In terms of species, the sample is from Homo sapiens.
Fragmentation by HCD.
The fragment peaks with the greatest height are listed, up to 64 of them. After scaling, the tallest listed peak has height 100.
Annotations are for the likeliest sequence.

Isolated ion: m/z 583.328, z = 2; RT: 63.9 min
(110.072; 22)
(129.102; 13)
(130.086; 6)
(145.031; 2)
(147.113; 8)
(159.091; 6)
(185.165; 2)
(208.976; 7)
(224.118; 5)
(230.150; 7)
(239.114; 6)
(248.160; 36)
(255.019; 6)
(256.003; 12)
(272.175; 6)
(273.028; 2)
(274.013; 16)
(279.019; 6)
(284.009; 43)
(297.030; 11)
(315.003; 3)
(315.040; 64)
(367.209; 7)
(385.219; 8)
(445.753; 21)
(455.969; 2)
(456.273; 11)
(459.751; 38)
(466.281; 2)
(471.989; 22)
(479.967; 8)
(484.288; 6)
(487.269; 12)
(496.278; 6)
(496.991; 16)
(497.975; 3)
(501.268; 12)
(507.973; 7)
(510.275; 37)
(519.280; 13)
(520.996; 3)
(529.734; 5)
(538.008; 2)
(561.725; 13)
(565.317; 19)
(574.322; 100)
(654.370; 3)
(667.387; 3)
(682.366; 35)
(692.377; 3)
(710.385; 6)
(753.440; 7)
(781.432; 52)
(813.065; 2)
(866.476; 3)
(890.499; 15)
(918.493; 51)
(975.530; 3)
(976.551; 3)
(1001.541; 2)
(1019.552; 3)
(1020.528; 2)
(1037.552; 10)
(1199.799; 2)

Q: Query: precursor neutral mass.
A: M = (m/z − 1.00728) × 2 = 1164.641 Da.

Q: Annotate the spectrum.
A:
147.113: y(1) +K
248.160: y(2) +T
385.219: y(3) +H
484.288: y(4) +V
710.385: y(6) +PE
866.476: y(7) +R
456.273: b(3) +WLR
682.366: b(5) +PE
781.432: b(6) +V
918.493: b(7) +H
459.751: b(7)(2+)
510.275: b(8)(2+) +T
129.102: y(1)-H2O
130.086: y(1)-NH3
230.150: y(2)-H2O
367.209: y(3)-H2O
466.281: y(4)-H2O
692.377: y(6)-H2O
501.268: b(8)-H2O(2+)
272.175: a(2)
654.370: a(5)
753.440: a(6)
890.499: a(7)
574.322: precursor-H2O(2+)
239.114: int HT
110.072: imm H
159.091: imm W

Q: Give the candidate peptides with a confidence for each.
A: WLRPEVHTK
Match confidence: 99%

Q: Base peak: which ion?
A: At m/z 574.322 the ion is precursor-H2O(2+), which denotes the whole peptide after loss of water.

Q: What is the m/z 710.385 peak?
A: The peak at m/z 710.385 is assigned to y(6), which represents the last 6 residues (PEVHTK), charge 1+.

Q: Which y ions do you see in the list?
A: y1, y2, y3, y4, y6 and y7.